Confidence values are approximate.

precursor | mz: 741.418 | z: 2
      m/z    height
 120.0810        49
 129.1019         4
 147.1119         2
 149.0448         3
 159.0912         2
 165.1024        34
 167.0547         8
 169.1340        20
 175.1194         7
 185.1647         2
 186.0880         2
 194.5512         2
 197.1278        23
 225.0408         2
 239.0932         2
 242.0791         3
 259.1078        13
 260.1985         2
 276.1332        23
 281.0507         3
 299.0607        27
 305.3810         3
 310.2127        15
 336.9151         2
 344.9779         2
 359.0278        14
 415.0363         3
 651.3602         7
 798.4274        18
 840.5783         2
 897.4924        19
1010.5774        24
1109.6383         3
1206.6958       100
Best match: FQPVIVFNFSKR [0.99]
Cleavages seen: 7 of 11; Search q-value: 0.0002; Precursor neutral mass: 1480.821 Da
Peak identities:
120.0810,immonium F
169.1340,internal PV-CO
175.1194,y1
197.1278,internal PV
259.1078,b2-NH3
276.1332,b2
310.2127,internal PVI
651.3602,y5
798.4274,y6
897.4924,y7
1010.5774,y8
1109.6383,y9
1206.6958,y10

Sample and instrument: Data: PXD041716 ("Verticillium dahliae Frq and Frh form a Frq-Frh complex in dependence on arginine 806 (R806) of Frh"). Sample from Verticillium dahliae JR2. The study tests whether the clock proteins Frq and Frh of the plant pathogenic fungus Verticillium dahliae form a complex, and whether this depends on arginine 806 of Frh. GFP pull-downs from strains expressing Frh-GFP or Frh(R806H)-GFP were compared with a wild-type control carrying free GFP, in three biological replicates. The sample: strain: JR2; material: mycelium; medium: simulated xylem medium; time: 2 days; extract: GFP pull-down eluate. The enzyme used for digestion was trypsin. Acquisition instrument: Q Exactive HF. The software merged each recognised isotope cluster into one peak at charge 1.